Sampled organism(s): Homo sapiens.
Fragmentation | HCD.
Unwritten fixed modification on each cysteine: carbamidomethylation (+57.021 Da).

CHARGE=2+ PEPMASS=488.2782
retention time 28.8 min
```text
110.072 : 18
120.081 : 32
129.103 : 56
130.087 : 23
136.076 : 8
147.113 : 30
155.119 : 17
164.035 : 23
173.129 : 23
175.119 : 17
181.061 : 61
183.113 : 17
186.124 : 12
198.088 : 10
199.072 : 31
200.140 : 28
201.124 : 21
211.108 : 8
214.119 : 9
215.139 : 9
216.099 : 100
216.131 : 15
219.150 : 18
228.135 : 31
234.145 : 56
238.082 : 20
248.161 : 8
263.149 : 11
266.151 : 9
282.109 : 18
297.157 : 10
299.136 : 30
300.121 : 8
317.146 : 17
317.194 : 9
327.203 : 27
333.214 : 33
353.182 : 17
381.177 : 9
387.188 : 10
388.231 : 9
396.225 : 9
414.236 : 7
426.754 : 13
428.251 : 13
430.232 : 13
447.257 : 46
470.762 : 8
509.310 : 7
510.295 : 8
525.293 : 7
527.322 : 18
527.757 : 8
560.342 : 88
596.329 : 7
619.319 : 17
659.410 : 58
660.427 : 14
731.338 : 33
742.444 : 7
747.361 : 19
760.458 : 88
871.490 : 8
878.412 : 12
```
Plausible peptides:
  SQTVLNVSK (confident, 99%)
Monoisotopic mass: 974.5397 Da; Explained intensity: 63%; Bond coverage: 7 of 8; Organism: Homo sapiens; Measured neutral mass: 974.542 Da; Residues whose order the peaks leave open: S1-Q2
Identified fragments:
```text
110.072 : 18 (unassigned)
120.081 : 32 (unassigned)
129.103 : 56 (y1-H2O)
130.087 : 23 (y1-NH3)
136.076 : 8 (unassigned)
147.113 : 30 (y1)
155.119 : 17 (unassigned)
164.035 : 23 (unassigned)
173.129 : 23 (internal TV-CO)
175.119 : 17 (unassigned)
181.061 : 61 (unassigned)
183.113 : 17 (internal TV-H2O)
186.124 : 12 (internal NV-CO)
198.088 : 10 (b2-H2O)
199.072 : 31 (b2-NH3)
200.140 : 28 (internal LN-CO)
201.124 : 21 (internal TV)
211.108 : 8 (unassigned)
214.119 : 9 (internal NV)
215.139 : 9 (unassigned)
216.099 : 100 (b2)
216.131 : 15 (unassigned)
219.150 : 18 (unassigned)
228.135 : 31 (internal LN)
234.145 : 56 (y2)
238.082 : 20 (unassigned)
248.161 : 8 (unassigned)
263.149 : 11 (unassigned)
266.151 : 9 (unassigned)
282.109 : 18 (unassigned)
297.157 : 10 (unassigned)
299.136 : 30 (b3-H2O)
300.121 : 8 (b3-NH3)
317.146 : 17 (b3)
317.194 : 9 (unassigned)
327.203 : 27 (internal VLN)
333.214 : 33 (y3)
353.182 : 17 (unassigned)
381.177 : 9 (unassigned)
387.188 : 10 (unassigned)
388.231 : 9 (unassigned)
396.225 : 9 (unassigned)
414.236 : 7 (internal LNVS)
426.754 : 13 (unassigned)
428.251 : 13 (internal TVLN)
430.232 : 13 (y4-NH3)
447.257 : 46 (y4)
470.762 : 8 (unassigned)
509.310 : 7 (unassigned)
510.295 : 8 (unassigned)
525.293 : 7 (unassigned)
527.322 : 18 (unassigned)
527.757 : 8 (unassigned)
560.342 : 88 (y5)
596.329 : 7 (unassigned)
619.319 : 17 (unassigned)
659.410 : 58 (y6)
660.427 : 14 (unassigned)
731.338 : 33 (unassigned)
742.444 : 7 (y7-H2O)
747.361 : 19 (unassigned)
760.458 : 88 (y7)
871.490 : 8 (y8-NH3)
878.412 : 12 (unassigned)
```